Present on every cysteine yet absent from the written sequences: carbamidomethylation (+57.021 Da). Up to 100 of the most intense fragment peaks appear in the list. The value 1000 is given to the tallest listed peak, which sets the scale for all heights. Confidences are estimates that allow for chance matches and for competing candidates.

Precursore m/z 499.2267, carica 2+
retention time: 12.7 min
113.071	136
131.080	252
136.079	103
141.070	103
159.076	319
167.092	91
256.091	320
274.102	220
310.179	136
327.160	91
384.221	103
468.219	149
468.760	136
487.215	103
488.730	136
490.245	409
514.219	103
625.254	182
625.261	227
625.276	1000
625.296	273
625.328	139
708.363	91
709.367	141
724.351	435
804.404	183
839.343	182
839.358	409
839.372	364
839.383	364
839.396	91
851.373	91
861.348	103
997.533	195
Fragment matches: 310.179 -> y2 +YK; 625.276 -> y5 +GEE; 724.351 -> y6 +V; 839.383 -> y7 +D; 159.076 -> b2 +GT; 274.102 -> b3 +D; 141.070 -> b2-H2O; 256.091 -> b3-H2O; 131.080 -> a2
Peptide: GTDVGEEYK (99%)
Mods: none | Chemical formula: C42H64N10O18 | Calculated mass: 996.4400 Da | Error: -1.2 ppm | Explained intensity: 43% | Protein: SH3 domain protein (T265_04098, A0A074ZTW5) | Protein positions: 120-128 | Species: Opisthorchis viverrini | Observed mass: 996.439 Da

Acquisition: Sample organism: Opisthorchis viverrini. The digestion used trypsin. MS used: TripleTOF 6600.